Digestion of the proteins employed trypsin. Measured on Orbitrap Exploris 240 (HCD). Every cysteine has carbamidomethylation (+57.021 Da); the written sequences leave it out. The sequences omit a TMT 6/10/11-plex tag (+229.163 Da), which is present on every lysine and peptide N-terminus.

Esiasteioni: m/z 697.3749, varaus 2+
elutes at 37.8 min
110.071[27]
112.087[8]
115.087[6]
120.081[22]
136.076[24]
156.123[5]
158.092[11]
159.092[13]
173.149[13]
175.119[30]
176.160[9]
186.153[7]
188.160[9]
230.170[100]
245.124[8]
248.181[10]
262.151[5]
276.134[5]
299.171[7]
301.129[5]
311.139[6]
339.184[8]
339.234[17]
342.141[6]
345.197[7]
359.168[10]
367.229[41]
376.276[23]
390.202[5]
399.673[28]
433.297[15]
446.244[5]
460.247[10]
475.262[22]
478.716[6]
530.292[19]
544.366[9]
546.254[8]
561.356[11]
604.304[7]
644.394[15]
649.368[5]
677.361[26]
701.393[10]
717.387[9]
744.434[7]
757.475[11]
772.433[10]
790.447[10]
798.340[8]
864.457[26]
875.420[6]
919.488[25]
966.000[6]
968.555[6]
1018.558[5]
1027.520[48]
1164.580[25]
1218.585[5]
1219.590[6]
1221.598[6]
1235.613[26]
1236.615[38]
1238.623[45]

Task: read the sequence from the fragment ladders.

Given a precursor m/z of 697.3749 and a charge of 2+, the neutral mass equals 1392.735 Da.

Stepping through the y ions from the C-terminus, beginning from water plus a proton (19.018):
y1 175.119: +156.101 = R
y2 262.151: +87.032 = S
y4 475.262: +213.111 = a mass that would fit G + R, or N + V
y5 604.304: +129.042 = E
y6 717.387: +113.083 = L/I
y7 864.457: +147.070 = F
y8 1027.520: +163.063 = Y
Between the last y ion and the whole peptide (MH+): 366.22 = H with the terminal +229.16

b series, read from the N-terminus, starting from a proton (1.007):
b1 367.229: +366.222 = H with the terminal +229.16
b2 530.292: +163.063 = Y
b3 677.361: +147.069 = F
b4 790.447: +113.086 = L/I
b5 919.488: +129.041 = E
b6 1018.558: +99.070 = V
From the final b ion to the whole peptide (MH+ minus water): 357.17 = a gap of unknown composition

The complement of y 262.151 lies 114.04 from b 1018.558: N

matched_peptide = HYFIEVNSR; calculated_mass = 1392.735 Da. Note that the steps do not separate L from I.

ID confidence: almost certain, 99%
Assignments: 175.12: y1; 262.15: y2; 475.26: y4; 604.30: y5; 717.39: y6; 864.46: y7; 1027.52: y8; 367.23: b1; 530.29: b2; 677.36: b3; 790.45: b4; 919.49: b5; 460.25: b5 2+; 1018.56: b6; 158.09: y1-NH3; 245.12: y2-NH3; 359.17: y3-NH3; 772.43: b4-H2O; 339.23: a1; 649.37: a3; 311.14: internal-YF; 390.20: internal-FIE; 110.07: Imm-H; 112.09: Imm-R-NH3; 120.08: Imm-F; 136.08: Imm-Y; 230.17: intact tag